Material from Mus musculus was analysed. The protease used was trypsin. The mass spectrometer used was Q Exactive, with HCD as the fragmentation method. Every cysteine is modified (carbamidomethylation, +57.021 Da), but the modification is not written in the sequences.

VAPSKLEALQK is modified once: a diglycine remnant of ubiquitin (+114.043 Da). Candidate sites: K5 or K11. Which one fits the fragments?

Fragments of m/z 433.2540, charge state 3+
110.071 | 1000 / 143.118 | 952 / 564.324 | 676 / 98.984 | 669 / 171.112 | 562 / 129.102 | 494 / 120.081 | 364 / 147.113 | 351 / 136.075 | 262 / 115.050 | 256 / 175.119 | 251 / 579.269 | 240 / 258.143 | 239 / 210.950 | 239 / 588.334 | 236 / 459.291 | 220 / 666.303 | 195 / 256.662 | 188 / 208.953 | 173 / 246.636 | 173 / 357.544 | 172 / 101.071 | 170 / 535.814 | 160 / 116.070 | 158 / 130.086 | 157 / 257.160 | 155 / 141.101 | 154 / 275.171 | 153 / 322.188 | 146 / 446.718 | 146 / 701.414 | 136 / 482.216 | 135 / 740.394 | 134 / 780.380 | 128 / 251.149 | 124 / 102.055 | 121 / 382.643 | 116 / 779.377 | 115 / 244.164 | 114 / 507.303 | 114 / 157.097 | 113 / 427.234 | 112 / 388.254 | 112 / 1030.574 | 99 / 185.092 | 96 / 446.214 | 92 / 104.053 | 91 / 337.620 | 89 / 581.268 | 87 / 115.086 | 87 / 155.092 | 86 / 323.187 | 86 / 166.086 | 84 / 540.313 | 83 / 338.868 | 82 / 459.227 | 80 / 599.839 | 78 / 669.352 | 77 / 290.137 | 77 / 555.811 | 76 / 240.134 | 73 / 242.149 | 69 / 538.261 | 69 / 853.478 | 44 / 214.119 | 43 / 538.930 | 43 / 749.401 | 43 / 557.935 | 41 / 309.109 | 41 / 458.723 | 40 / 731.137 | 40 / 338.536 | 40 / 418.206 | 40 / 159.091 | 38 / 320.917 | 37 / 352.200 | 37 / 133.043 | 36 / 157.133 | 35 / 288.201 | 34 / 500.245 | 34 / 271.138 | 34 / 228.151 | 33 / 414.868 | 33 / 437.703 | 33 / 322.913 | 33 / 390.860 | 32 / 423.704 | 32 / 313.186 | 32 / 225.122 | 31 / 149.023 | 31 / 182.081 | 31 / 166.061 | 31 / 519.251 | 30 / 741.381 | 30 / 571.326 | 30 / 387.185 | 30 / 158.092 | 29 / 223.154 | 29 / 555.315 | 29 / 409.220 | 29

The modification is located at K5, i.e. VAPSK(gg)LEALQK. Looking at y1 at 147.113, y4 at 459.291 and y5 at 588.334, the match is with K5, not with K11.

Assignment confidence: 0.99
Ion assignments: [(101.071, "immonium Q"), (102.055, "immonium E"), (129.102, "y1-H2O"), (130.086, "y1-NH3"), (143.118, "a2"), (147.113, "y1"), (171.112, "b2"), (257.160, "y2-H2O"), (258.143, "y2-NH3"), (275.171, "y2"), (313.186, "internal ALQ"), (388.254, "y3"), (459.291, "y4"), (540.313, "internal PSK(gg)L"), (555.315, "y9-H2O^2"), (555.811, "y9-NH3^2"), (564.324, "y9^2"), (588.334, "y5"), (599.839, "y10^2"), (669.352, "internal PSK(gg)LE"), (701.414, "y6"), (740.394, "internal PSK(gg)LEA")]